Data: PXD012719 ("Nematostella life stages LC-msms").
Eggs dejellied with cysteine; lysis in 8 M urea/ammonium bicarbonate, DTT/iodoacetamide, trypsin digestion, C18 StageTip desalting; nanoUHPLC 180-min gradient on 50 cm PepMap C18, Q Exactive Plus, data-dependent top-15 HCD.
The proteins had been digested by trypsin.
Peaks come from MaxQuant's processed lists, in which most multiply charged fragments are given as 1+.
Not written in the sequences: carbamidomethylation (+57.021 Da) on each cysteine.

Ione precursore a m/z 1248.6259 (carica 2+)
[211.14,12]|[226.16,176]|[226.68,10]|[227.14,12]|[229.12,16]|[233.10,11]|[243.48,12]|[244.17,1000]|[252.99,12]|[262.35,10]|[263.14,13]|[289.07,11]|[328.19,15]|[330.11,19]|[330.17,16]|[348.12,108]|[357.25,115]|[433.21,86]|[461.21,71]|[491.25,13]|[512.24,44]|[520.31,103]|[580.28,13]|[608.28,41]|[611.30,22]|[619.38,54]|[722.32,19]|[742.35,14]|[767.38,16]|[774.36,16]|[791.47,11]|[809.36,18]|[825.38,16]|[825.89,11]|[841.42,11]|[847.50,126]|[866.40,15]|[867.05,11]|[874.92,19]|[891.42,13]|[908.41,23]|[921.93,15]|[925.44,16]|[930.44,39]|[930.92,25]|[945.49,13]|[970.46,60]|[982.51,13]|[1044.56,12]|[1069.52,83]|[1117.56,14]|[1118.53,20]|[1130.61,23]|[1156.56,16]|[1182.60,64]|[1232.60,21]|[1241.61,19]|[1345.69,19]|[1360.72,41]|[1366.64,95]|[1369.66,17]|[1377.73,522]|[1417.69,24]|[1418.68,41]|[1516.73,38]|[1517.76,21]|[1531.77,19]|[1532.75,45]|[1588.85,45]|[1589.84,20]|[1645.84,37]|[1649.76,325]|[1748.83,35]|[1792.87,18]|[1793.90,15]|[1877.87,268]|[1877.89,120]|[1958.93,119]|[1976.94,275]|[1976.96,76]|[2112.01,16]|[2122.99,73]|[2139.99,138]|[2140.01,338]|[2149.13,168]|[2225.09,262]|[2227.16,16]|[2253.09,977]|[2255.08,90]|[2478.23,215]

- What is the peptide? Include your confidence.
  {"MTDIFNSVSSQRPADVEVYIPK": "99%"}

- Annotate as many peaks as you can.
  244.17 (y2), 357.25 (y3), 520.31 (y4), 619.38 (y5), 847.50 (y7), 1130.61 (y10), 1588.85 (y14), 2149.13 (y19), 233.10 (b2), 348.12 (b3), 461.21 (b4), 608.28 (b5), 722.32 (b6), 908.41 (b8), 1366.64 (b12), 1649.76 (b15), 825.38 (b15^2), 1748.83 (b16), 874.92 (b16^2), 1877.87 (b17), 1976.94 (b18), 2140.01 (b19), 2253.09 (b20), 226.16 (y2-H2O), 227.14 (y2-NH3), 945.49 (y8-NH3), 330.11 (b3-H2O), 1516.73 (b14-H2O), 866.40 (b16-NH3^2), 930.44 (b17-H2O^2), 930.92 (b17-NH3^2), 1958.93 (b18-H2O), 2122.99 (b19-NH3), 1118.53 (b20-NH3^2), 433.21 (a4), 580.28 (a5), 2112.01 (a19), 2225.09 (a20), 211.14 (int. IP), 229.12 (int. DI), 263.14 (int. VY), 328.19 (int. VEV), 330.17 (int. TDI), 491.25 (int. VEVY), 512.24 (int. PADVE), 611.30 (int. PADVEV)

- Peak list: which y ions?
  y2, y3, y4, y5, y7, y10, y14 and y19.

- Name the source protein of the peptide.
  Serpin domain-containing protein (NEMVEDRAFT_v1g122048, A7SKW7), residues 244 to 265.